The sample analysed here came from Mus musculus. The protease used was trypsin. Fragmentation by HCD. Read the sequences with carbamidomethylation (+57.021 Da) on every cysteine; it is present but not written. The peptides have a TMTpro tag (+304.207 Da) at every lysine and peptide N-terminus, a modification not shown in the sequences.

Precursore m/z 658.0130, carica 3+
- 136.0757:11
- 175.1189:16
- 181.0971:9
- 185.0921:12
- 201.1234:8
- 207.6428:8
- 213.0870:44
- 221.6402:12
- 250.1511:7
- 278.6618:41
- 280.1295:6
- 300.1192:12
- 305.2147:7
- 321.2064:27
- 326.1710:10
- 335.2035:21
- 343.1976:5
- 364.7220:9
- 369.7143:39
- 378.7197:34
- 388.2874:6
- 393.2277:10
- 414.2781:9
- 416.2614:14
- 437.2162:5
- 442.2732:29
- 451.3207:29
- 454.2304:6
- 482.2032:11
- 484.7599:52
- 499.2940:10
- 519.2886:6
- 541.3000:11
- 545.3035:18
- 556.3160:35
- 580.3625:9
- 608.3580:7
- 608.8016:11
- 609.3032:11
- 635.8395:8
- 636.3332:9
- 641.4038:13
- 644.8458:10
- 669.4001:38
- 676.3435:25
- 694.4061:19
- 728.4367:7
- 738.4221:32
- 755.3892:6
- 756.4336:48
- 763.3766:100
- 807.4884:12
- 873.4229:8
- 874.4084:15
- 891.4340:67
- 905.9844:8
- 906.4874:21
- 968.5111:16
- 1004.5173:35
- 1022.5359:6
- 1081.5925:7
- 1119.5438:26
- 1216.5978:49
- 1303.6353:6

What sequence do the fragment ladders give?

The precursor ion (m/z 658.0130, charge 3+) has a neutral mass of 1971.017 Da.

y ions read from the C-terminal end; the starting point is water plus a proton (19.018):
y1 175.1189: +156.1011 = R
y3 416.2614: +241.1425 = perhaps L/I + Q (order unknown)
y4 545.3035: +129.0421 = E
y5 676.3435: +131.0400 = M
y6 763.3766: +87.0331 = S
y7 891.4340: +128.0574 = Q
y8 1004.5173: +113.0833 = L/I
y9 1119.5438: +115.0265 = D
y10 1216.5978: +97.0540 = P
y11 1303.6353: +87.0375 = S
Mass difference, last y ion to MH+: 668.39 = an unread stretch

The b series goes from the N-terminus, and its starting value is a proton (1.007):
b1 442.2732: +441.2659 = H with the terminal +304.21
b2 499.2940: +57.0208 = G
b3 556.3160: +57.0220 = G
b4 669.4001: +113.0841 = L/I
b5 756.4336: +87.0335 = S
b7 968.5111: +212.0775 = perhaps D + P (order unknown)
b8 1081.5925: +113.0814 = L/I

Sequence with mass gaps: HGGLSPDLQSME<241.1425>R. Leu and Ile weigh the same, so both are written L.

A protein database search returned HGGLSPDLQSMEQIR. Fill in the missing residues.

241.1425 Da is QI, whose residues add up to 241.143.
The peptide's calculated mass is 1971.017 Da.

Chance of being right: 99%
Assignments: 175.1189 y1+; 416.2614 y3+; 545.3035 y4+; 676.3435 y5+; 763.3766 y6+; 891.4340 y7+; 1004.5173 y8+; 1119.5438 y9+; 1216.5978 y10+; 608.8016 y10++; 1303.6353 y11+; 442.2732 b1+; 221.6402 b1++; 499.2940 b2+; 250.1511 b2++; 556.3160 b3+; 278.6618 b3++; 669.4001 b4+; 335.2035 b4++; 756.4336 b5+; 378.7197 b5++; 968.5111 b7+; 484.7599 b7++; 1081.5925 b8+; 541.3000 b8++; 873.4229 y7-H2O+; 874.4084 y7-NH3+; 437.2162 y7-H2O++; 738.4221 b5-H2O+; 369.7143 b5-H2O++; 414.2781 a1+; 641.4038 a4+; 728.4367 a5+; 185.0921 internal-SP; 201.1234 internal-LS; 213.0870 internal-PD; 300.1192 internal-SPD; 326.1710 internal-PDL; 454.2304 internal-PDLQ; 305.2147 tag ion; 609.3032 y10++ M+1